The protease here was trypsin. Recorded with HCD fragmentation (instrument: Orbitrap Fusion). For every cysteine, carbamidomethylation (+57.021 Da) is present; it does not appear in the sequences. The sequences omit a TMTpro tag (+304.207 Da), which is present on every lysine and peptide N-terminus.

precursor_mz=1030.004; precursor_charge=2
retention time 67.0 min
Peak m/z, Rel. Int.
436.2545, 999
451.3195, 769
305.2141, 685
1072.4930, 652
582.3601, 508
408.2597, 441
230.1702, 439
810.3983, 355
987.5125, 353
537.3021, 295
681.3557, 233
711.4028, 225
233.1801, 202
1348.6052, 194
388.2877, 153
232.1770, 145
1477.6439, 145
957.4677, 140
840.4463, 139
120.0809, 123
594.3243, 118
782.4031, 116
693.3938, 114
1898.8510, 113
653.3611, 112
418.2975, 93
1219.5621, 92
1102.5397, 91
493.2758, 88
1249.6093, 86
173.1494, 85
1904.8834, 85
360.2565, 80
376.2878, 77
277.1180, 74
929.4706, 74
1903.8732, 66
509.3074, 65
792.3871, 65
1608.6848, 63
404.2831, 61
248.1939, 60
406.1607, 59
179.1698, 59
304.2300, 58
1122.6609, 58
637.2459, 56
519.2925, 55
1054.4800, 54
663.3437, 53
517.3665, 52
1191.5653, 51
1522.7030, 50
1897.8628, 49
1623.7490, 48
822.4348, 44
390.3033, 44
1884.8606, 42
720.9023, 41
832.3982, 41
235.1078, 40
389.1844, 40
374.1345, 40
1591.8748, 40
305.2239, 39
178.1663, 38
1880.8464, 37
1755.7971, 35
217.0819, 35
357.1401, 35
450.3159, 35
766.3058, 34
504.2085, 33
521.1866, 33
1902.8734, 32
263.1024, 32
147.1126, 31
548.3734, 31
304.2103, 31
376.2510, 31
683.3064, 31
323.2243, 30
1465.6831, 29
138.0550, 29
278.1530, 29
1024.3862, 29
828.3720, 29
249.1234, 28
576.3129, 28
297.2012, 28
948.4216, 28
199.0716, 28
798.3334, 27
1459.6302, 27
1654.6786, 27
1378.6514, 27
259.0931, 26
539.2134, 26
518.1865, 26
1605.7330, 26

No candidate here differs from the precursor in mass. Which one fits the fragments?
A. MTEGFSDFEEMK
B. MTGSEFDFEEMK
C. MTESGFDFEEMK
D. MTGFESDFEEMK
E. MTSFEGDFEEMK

Which one? B, MTGSEFDFEEMK. Ion matches (b and y): 16 for A, 22 for B, 18 for C, 18 for D and 16 for E.

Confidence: firm
Interpreted peaks:
120.0809 → Imm-F
199.0716 → internal-SE-H2O
217.0819 → internal-SE
235.1078 → internal-FD-CO
249.1234 → internal-EF-CO
259.0931 → internal-EE
263.1024 → internal-FD
277.1180 → internal-EF
305.2141 → tag ion
406.1607 → internal-FEE
408.2597 → a(1)
436.2545 → b(1)
451.3195 → y(1)
509.3074 → a(2)
519.2925 → b(2)-H2O
521.1866 → internal-DFEE
537.3021 → b(2)
539.2134 → internal-EFDF
576.3129 → b(3)-H2O
582.3601 → y(2)
594.3243 → b(3)
653.3611 → a(4)
663.3437 → b(4)-H2O
681.3557 → b(4)
693.3938 → y(3)-H2O
711.4028 → y(3)
782.4031 → a(5)
792.3871 → b(5)-H2O
810.3983 → b(5)
822.4348 → y(4)-H2O
840.4463 → y(4)
929.4706 → a(6)
957.4677 → b(6)
987.5125 → y(5)
1054.4800 → b(7)-H2O
1072.4930 → b(7)
1102.5397 → y(6)
1191.5653 → a(8)
1219.5621 → b(8)
1249.6093 → y(7)
1348.6052 → b(9)
1378.6514 → y(8)
1459.6302 → b(10)-H2O
1465.6831 → y(9)
1477.6439 → b(10)
1522.7030 → y(10)
1605.7330 → y(11)-H2O
1608.6848 → b(11)
1623.7490 → y(11)